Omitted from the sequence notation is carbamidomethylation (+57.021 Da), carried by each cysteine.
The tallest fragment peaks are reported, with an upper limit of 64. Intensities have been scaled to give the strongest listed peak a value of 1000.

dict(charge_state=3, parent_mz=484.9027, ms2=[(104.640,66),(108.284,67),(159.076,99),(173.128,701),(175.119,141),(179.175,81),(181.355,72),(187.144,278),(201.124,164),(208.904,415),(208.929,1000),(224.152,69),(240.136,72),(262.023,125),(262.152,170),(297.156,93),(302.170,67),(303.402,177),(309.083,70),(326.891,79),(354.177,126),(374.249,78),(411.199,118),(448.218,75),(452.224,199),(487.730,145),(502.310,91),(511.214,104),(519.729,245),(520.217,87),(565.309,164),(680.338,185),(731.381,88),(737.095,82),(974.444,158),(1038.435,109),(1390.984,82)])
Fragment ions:
y1+ 175.119
y3+ 374.249
y4+ 502.310
y6+ 731.381
y8+ 1038.435
y8++ 519.729
b2+ 201.124
b3+ 302.170
y8-CH4SO+ 974.444
y8-CH4SO++ 487.730
y8-NH3++ 511.214
a2+ 173.128
Leading candidate: SLTICM[+15.9949]NDQAKR
P(correct): 0.99
Modifications: oxidation on M6 | Intensity explained: 34% | Cleavages seen: 7 of 11 | Neutral mass: 1451.686 Da | Order not shown by the fragments: S1-L2, C5-M6, N7-D8, A10-K11

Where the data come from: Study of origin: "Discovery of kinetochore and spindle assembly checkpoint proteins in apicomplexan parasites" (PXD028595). Sampled organism(s): Plasmodium berghei anka. The study seeks kinetochore and spindle assembly checkpoint proteins in apicomplexan parasites, which lack most canonical kinetochore components. Tagged candidate proteins in Plasmodium berghei were immunoprecipitated and their interacting partners identified by LC-MS/MS, leading to nine new apicomplexan kinetochore proteins. On-bead reduction (DTE), alkylation (iodoacetamide) and overnight trypsin digestion in urea/ammonium bicarbonate, C18 desalting; nanoLC (Easy nLC 1000, 25 cm C18, 90 min) on Q Exactive HF, data-dependent HCD top 20. Experimental condition: strain: ANKA; extract: immunoprecipitation (on-bead digest). Spectra were acquired on Q Exactive HF.